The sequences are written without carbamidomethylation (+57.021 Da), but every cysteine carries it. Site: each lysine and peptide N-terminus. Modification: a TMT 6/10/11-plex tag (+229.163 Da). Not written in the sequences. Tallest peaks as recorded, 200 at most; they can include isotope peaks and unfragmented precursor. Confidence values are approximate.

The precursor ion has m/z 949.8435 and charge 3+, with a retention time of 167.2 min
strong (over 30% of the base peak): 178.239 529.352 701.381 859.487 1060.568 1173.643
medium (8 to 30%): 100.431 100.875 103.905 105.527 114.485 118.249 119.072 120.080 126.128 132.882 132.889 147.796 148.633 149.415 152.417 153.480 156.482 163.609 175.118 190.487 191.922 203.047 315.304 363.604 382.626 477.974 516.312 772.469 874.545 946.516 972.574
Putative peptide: SVLLCGIETQACILNTTLDLLDR
Estimated probability: 0.90
Competing matches: none
Calculated mass: 2846.5085 Da
Share of listed intensity explained: 33%
Cleavages seen: 8 of 22
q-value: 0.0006
Stretches of unproven order: S1-L3, L4-G6, E8-I13, T16-D19, L20-D22
Marked peaks:
* 859.487 = b6
* 1060.568 = y9
* 1173.643 = y10
* 529.352 = b3
* 946.516 = y8
* 516.312 = y4
* 972.574 = b7
* 126.128 = reporter
* 175.118 = y1

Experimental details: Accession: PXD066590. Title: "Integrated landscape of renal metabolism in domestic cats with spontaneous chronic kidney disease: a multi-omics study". Organism: Felis catus. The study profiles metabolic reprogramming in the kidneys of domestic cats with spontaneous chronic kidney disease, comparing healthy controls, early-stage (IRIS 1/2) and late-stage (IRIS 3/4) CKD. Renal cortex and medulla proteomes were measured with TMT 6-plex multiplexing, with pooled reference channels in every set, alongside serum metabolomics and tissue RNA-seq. Digested with trypsin. Which instrument? Orbitrap Fusion Lumos.